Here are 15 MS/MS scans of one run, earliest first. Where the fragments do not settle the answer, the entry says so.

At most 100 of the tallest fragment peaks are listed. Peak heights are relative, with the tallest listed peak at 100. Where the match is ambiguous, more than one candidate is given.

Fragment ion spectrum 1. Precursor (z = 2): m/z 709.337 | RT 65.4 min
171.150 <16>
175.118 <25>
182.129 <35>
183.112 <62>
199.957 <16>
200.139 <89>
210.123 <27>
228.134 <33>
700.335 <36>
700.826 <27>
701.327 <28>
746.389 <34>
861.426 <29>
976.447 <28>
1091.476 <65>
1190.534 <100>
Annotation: 175.118 y_1 +R | 746.389 y_6 | 861.426 y_7 +D | 976.447 y_8 +D | 1091.476 y_9 +D | 1190.534 y_10 +V | 228.134 b_2 +QV | 210.123 b_2-18 | 200.139 a_2 | 700.335 precursor-18^2 | 700.826 precursor-17^2 | 701.327 precursor-17^2+i
Best hit: QVVDDDGHTLYR 99%
Formula: C60H92N18O22
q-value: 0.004
Precursor neutral mass: 1416.659 Da
Order not fixed by the main ion series: Q1-V2, G7-Y11

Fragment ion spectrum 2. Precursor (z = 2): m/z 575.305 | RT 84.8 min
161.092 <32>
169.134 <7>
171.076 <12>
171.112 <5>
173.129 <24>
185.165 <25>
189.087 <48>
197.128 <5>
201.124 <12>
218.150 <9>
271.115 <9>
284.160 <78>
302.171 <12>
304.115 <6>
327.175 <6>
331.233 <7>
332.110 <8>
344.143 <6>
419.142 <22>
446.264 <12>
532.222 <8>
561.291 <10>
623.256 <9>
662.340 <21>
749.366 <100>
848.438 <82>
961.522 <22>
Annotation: 218.150 y_2 +AK | 331.233 y_3 +L | 446.264 y_4 +D | 561.291 y_5 +D | 662.340 y_6 +T | 749.366 y_7 +S | 848.438 y_8 +V | 961.522 y_9 +I | 189.087 b_2 +TS | 302.171 b_3 +I | 201.124 y_2-17 | 171.076 b_2-18 | 284.160 b_3-18 | 161.092 a_2 | 304.115 internal STD | 332.110 internal TDD | 344.143 internal DDL | 419.142 internal STDD
Best hit: TSIVSTDDLAK 99%
Formula: C48H84N12O20
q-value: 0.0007
Precursor neutral mass: 1148.595 Da
Order not fixed by the main ion series: T1-S2, A10-K11

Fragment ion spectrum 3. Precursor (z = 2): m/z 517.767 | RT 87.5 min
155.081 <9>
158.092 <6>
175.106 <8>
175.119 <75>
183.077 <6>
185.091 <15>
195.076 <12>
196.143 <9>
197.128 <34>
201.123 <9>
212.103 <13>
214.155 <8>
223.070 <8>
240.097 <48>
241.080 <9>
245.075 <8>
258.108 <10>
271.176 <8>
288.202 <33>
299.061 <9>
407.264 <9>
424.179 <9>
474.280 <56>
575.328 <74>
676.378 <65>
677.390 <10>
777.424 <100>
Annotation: 175.119 y_1 +R | 288.202 y_2 +L | 474.280 y_3 +W | 575.328 y_4 +T | 676.378 y_5 +T | 777.424 y_6 +T | 258.108 b_2 +EQ | 158.092 y_1-17 | 271.176 y_2-17 | 240.097 b_2-18 | 241.080 b_2-17
Best hit: EQTTTWLR 99%
Formula: C45H71N13O15
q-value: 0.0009
Precursor neutral mass: 1033.519 Da
Order not fixed by the main ion series: E1-Q2

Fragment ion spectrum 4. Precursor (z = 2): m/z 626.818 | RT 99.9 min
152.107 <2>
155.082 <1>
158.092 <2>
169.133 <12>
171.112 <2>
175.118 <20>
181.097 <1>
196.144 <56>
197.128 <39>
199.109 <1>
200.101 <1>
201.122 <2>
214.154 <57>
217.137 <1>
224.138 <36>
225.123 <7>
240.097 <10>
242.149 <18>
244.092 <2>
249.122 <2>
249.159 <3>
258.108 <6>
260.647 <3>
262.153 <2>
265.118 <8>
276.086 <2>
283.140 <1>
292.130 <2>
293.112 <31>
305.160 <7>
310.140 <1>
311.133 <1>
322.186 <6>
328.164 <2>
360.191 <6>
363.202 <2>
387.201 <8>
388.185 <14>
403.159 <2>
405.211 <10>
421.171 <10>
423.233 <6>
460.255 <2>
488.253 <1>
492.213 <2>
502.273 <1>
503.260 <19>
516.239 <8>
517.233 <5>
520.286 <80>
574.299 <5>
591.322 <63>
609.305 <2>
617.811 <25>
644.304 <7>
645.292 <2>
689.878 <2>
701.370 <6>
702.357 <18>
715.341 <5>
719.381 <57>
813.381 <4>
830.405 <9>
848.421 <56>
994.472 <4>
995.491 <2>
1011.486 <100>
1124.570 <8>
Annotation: 175.118 y_1 +R | 322.186 y_2 +F | 423.233 y_3 +T | 520.286 y_4 +P | 591.322 y_5 +A | 719.381 y_6 +Q | 360.191 y_6^2 | 848.421 y_7 +E | 1011.486 y_8 +Y | 1124.570 y_9 +L | 242.149 b_2 +QL | 405.211 b_3 +Y | 830.405 b_7 | 158.092 y_1-17 | 305.160 y_2-17 | 502.273 y_4-18 | 503.260 y_4-17 | 574.299 y_5-17 | 701.370 y_6-18 | 702.357 y_6-17 | 224.138 b_2-18 | 225.123 b_2-17 | 387.201 b_3-18 | 388.185 b_3-17 | 516.239 b_4-18 | 517.233 b_4-17 | 644.304 b_5-18 | 715.341 b_6-18 | 813.381 b_7-17 | 214.154 a_2 | 617.811 precursor-18^2 | 171.112 internal PT-28 | 181.097 internal PT-18 | 199.109 internal PT | 200.101 internal QA | 240.097 internal EQ-18 | 249.122 internal TF | 258.108 internal EQ | 265.118 internal YE-28 | 293.112 internal YE | 403.159 internal YEQ-18 | 421.171 internal YEQ
Best hit: QLYEQAPTFR 99%
Formula: C57H85N15O17
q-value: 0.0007
Precursor neutral mass: 1251.621 Da
Order not fixed by the main ion series: none

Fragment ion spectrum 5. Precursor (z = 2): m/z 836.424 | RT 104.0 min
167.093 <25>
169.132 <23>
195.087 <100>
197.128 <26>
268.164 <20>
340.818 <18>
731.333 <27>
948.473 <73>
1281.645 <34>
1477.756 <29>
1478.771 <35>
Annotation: 948.473 y_10 | 1281.645 y_13 +AYV | 1477.756 y_15 +PV | 195.087 b_2 +GH | 167.093 a_2 | 169.132 internal PV-28 | 197.128 internal PV | 268.164 internal PVA | 1478.771 y_15+i
Best hit: GHPVAYVGDIVGTGSSR 60%
Precursor neutral mass: 1670.833 Da

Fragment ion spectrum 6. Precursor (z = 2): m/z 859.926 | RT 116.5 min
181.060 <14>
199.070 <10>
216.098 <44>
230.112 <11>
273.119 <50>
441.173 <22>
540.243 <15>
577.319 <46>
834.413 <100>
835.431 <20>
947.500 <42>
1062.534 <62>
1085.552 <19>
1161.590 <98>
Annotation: 577.319 y_5 | 834.413 y_8 +GAE | 947.500 y_9 +I | 1062.534 y_10 +D | 1161.590 y_11 +V | 216.098 b_2 +SQ | 273.119 b_3 +G | 199.070 b_2-17 | 441.173 b_5-18 | 540.243 b_6-18
Best hit: SQGADVVDIGAESTLEK 90%
Formula: C71H119N19O30
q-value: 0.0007
Precursor neutral mass: 1717.837 Da
Order not fixed by the main ion series: S1-Q2, A4-V6, G10-E12, S13-K17

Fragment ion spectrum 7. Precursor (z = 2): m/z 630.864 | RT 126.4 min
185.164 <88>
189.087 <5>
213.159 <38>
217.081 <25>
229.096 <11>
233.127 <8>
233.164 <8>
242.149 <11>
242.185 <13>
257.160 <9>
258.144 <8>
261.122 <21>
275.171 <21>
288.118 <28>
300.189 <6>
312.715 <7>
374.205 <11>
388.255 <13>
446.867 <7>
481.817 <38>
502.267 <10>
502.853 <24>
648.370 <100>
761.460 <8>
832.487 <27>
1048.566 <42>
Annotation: 275.171 y_2 +QK | 388.255 y_3 +I | 648.370 y_5 +PY | 761.460 y_6 +L | 832.487 y_7 +A | 1048.566 y_9 +SE | 213.159 b_2 +VL | 300.189 b_3 +S | 257.160 y_2-18 | 258.144 y_2-17 | 185.164 a_2 | 189.087 internal SE-28 | 217.081 internal SE | 233.127 internal PY-28 | 242.149 internal IQ | 261.122 internal PY | 288.118 internal SEA | 374.205 internal LPY | 502.267 internal PYIQ
Best hit: VLSEALPYIQK 99%
Formula: C59H97N13O17
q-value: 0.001
Precursor neutral mass: 1259.713 Da
Order not fixed by the main ion series: V1-L2, P7-Y8, Q10-K11

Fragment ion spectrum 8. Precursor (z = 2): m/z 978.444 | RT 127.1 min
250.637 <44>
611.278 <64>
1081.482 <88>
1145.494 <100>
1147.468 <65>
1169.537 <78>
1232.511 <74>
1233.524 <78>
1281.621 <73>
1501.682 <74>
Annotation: 1145.494 y_9 | 1232.511 y_10 +S | 611.278 b_5 | 1233.524 y_10+i
Best hit: FDKGYISPYFATDM(+15.99)ER 60%
Precursor neutral mass: 1954.873 Da

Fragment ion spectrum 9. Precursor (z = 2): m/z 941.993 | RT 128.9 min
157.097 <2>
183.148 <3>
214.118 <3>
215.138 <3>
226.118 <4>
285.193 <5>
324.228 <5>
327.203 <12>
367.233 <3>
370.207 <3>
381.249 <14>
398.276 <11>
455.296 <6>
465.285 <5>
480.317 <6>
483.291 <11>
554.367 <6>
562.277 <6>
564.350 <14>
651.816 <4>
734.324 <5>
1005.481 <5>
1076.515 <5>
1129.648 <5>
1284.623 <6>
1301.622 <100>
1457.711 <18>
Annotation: 734.324 y_7 | 1005.481 y_10 +TAV | 1076.515 y_11 +A | 1301.622 y_13 +PQ | 1457.711 y_15 +GV | 157.097 b_2 +GV | 327.203 b_4 +LG | 483.291 b_6 +VG | 465.285 b_6-18 | 564.350 b_7-18 | 455.296 a_6 | 214.118 internal GVG | 226.118 internal PQ
Best hit: GVLGVGVPQATAVADC(+57.02)AAAR 90%
Formula: C79H135N25O26S
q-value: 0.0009
Precursor neutral mass: 1881.971 Da
Order not fixed by the main ion series: G1-V2, L3-G4, P8-Q9, T11-V13, A14-R20

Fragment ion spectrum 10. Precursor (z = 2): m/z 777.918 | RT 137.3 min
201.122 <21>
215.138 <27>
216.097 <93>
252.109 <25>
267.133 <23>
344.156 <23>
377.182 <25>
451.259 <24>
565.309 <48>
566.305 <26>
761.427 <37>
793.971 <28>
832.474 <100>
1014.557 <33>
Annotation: 267.133 y_2 +FT | 215.138 b_2 +IT | 451.259 b_4 +VH | 565.309 b_5 +N | 761.427 b_7 +PV | 832.474 b_8 +A | 377.182 y_3-18 | 1014.557 b_10-18 | 201.122 internal TV | 216.097 internal SQ | 252.109 internal HN | 344.156 internal SQQ
Best hit: ITVHNPVALSQQFT 90%
Formula: C70H111N19O21
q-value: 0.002
Precursor neutral mass: 1553.821 Da
Order not fixed by the main ion series: I1-T2, V3-H4, P6-V7, L9-Q12, F13-T14

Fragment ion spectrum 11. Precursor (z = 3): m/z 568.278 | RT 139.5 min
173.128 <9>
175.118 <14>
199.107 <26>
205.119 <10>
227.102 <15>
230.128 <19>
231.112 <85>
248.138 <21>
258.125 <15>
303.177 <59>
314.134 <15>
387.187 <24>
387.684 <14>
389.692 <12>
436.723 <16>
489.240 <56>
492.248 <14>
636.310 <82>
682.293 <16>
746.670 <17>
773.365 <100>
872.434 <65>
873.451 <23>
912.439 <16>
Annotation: 175.118 y_1 +R | 303.177 y_2 +Q | 489.240 y_4 +GE | 636.310 y_5 +F | 773.365 y_6 +H | 387.187 y_6^2 | 872.434 y_7 +V | 436.723 y_7^2 | 258.125 b_2-18 | 912.439 b_8-18 | 248.138 a_2 | 199.107 internal EP-28 | 227.102 internal EP | 314.134 internal PES
Best hit: QFEPESIVHFGEQR 90%
Formula: C76H111N21O24
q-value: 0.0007
Precursor neutral mass: 1701.812 Da
Order not fixed by the main ion series: Q1-I7, G11-E12

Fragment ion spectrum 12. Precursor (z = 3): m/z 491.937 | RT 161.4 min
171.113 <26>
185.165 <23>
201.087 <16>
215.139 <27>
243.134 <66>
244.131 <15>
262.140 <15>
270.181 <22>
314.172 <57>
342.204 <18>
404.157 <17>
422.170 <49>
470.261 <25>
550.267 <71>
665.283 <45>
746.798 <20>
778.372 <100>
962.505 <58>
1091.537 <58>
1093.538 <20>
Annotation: 262.140 y_2 +DK | 422.170 y_3 +C(+57.02) | 550.267 y_4 +K | 665.283 y_5 +D | 778.372 y_6 +L | 962.505 y_8 +AL | 1091.537 y_9 +E | 171.113 b_2 +IG | 270.181 b_3 +V | 244.131 y_2-18 | 404.157 y_3-18 | 201.087 internal EA | 215.139 internal IE-28 | 243.134 internal IE | 314.172 internal IEA | 342.204 internal VIE
Best hit: IGVIEALLDKC(+57.02)DK 80% / IGVLEALIDKC(+57.02)DK 20%
The sequence fits with Ile and with Leu.
Precursor neutral mass: 1472.789 Da

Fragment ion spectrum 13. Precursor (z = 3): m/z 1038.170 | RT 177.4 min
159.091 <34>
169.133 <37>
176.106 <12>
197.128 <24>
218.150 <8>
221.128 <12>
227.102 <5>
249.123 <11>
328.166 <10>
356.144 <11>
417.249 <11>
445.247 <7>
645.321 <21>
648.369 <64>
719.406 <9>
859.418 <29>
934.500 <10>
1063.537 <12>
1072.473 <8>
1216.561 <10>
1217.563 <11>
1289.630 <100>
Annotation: 218.150 y_2 +AK | 648.369 y_6 | 719.406 y_7 +A | 934.500 y_9 +TN | 1063.537 y_10 +E | 1289.630 y_12 +PE | 645.321 y_12^2 | 249.123 b_2 +FT | 445.247 b_4 +PV | 328.166 b_3-18 | 221.128 a_2 | 417.249 a_4 | 169.133 internal PV-28 | 197.128 internal PV | 227.102 internal PE | 356.144 internal PEE | 159.091 imm. W
Best hit: FTPVPFKEEDLWNGYPEETNAPYGIAK 90%
Formula: C146H206N32O44
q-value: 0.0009
Precursor neutral mass: 3111.488 Da
Order not fixed by the main ion series: F1-T2, P3-V4, P5-Y15, P16-E17, T19-N20, P22-I25, A26-K27

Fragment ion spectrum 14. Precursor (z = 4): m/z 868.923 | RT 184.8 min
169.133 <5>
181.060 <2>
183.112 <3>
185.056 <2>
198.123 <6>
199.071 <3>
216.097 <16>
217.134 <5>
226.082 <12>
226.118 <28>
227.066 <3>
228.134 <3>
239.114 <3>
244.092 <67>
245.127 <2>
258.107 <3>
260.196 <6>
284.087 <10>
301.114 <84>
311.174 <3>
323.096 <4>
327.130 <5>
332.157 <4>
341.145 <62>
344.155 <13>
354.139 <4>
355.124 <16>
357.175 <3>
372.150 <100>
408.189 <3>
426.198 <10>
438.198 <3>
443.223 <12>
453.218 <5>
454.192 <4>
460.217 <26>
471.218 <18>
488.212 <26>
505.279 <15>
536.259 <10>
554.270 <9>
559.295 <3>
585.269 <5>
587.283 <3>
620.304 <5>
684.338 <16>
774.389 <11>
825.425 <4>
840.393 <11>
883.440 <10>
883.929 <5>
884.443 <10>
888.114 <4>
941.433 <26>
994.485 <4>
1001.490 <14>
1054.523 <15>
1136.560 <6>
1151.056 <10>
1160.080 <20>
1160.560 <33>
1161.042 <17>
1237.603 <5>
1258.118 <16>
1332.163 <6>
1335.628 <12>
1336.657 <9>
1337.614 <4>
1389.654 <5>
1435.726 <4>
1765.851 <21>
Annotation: 260.196 y_2 +LK | 505.279 y_4 +NM | 620.304 y_5 +D | 840.393 y_7 +GY | 941.433 y_8 +T | 1054.523 y_9 +I | 1335.628 y_12 +GSH | 1765.851 y_16 | 883.440 y_16^2 | 1160.080 y_21^2 | 1258.118 y_23^2 +PV | 888.114 y_24^3 +F | 1001.490 y_27^3 +PQD | 244.092 b_2 +NE | 301.114 b_3 +G | 372.150 b_4 +A | 471.218 b_5 +V | 587.283 y_10-18^2 | 1151.056 y_21-18^2 | 226.082 b_2-18 | 227.066 b_2-17 | 284.087 b_3-17 | 354.139 b_4-18 | 355.124 b_4-17 | 454.192 b_5-17 | 1336.657 b_26-18^2 | 216.097 a_2 | 344.155 a_4 | 443.223 a_5 | 198.123 internal PQ-28 | 217.134 internal FP-28 | 226.118 internal PQ | 228.134 internal GAV | 239.114 internal HT | 245.127 internal FP | 258.107 internal EGA | 332.157 internal PSF | 341.145 internal PQD | 357.175 internal EGAV | 488.212 internal PQDF | 554.270 internal PFAHT | 585.269 internal PQDFP | 684.338 internal PQDFPV
Best hit: NEGAVPQDFPVPFAHTPSFVGSHITGYDNMLK 90%
Formula: C158H230N40O47S
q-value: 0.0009
Precursor neutral mass: 3471.663 Da
Order not fixed by the main ion series: N1-E2, P6-D8, P10-V11, P12-T16, P17-V20, G21-H23, G26-Y27, N29-M30, L31-K32

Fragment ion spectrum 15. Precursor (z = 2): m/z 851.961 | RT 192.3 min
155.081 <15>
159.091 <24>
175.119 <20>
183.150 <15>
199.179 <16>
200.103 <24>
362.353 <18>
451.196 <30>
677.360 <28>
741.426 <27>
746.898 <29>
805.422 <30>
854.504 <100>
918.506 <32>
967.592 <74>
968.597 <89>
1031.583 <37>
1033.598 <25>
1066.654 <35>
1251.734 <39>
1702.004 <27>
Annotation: 175.119 y_1 +R | 451.196 y_3 +EM(+15.99) | 677.360 y_5 +LL | 805.422 y_6 +Q | 918.506 y_7 +L | 1031.583 y_8 +L | 200.103 b_3 +AAG | 741.426 y_6-64 | 854.504 y_7-64 | 967.592 y_8-64 | 1066.654 y_9-64 | 1251.734 y_11-64 | 968.597 y_8-64+i
Best hit: AAGSTGQVLLQLLEM(+15.99)R 90%
Formula: C72H127N21O24S
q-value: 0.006
Precursor neutral mass: 1701.907 Da
Order not fixed by the main ion series: A1-G3, S4-V8, E14-M15

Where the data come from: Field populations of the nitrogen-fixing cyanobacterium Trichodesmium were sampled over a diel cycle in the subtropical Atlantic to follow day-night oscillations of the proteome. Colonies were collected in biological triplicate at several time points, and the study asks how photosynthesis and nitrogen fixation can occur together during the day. Experimental condition: organism: Trichodesmium; material: colonies of mixed morphology; setting: open ocean surface, subtropical Atlantic; extract: SDS protein extract, tryptic digest. The digest was prepared with trypsin. Instrument used: Q Exactive HF.